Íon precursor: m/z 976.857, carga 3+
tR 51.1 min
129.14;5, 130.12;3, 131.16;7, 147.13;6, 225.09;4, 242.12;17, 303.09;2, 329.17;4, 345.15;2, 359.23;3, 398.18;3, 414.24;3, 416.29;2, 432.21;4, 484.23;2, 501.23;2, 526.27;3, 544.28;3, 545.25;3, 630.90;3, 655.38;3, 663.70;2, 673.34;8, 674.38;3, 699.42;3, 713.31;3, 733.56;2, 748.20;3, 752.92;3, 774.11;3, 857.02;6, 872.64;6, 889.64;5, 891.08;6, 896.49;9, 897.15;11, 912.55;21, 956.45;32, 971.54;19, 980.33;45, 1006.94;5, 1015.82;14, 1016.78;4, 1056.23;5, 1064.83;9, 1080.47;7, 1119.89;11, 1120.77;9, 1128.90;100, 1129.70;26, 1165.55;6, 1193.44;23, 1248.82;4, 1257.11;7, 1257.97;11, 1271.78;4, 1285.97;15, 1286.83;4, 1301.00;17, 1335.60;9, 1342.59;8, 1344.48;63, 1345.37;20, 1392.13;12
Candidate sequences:
* LQSSQEPEAPPPRDVALLQGRANDLVK, very strong
Calculated monoisotopic mass: 2927.5465 Da
Explained intensity: 64%
Bond coverage: 10 of 26
Protein match: Melanoma-associated antigen D2 (MAGED2, Q9UNF1)
Species: Homo sapiens
Measured neutral mass: 2927.549 Da
Order not shown by the fragments: L1-Q2, P7-E8, P10-Q19, G20-D24, L25-V26
Explained peaks:
147.13: y1
359.23: y3
872.64: y8
980.33: y18++
1015.82: y19++
1128.90: y21++
1193.44: y22++
1257.11: y23++
1301.00: y24++
1344.48: y25++
896.49: y25+++
242.12: b2
329.17: b3
416.29: b4
544.28: b5
673.34: b6
1285.97: b24++
1392.13: b26++
129.14: y1-H2O
1119.89: y21-H2O++
225.09: b2-NH3
398.18: b4-H2O
526.27: b5-H2O
655.38: b6-H2O
956.45: b18-H2O++ or b18-NH3++
1335.60: y25-H2O++ or y25-NH3++
674.38: b6 isotope

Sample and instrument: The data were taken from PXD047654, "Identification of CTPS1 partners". This sample is of Homo sapiens origin. Recorded for this sample: strain: HEK293T; material: cells; extract: GFP-Trap immunoprecipitate, on-bead tryptic digest. Digested with trypsin. Precursors were fragmented using HCD; instrument: Orbitrap Fusion. MS2 resolution: low (0.5 m/z tolerance).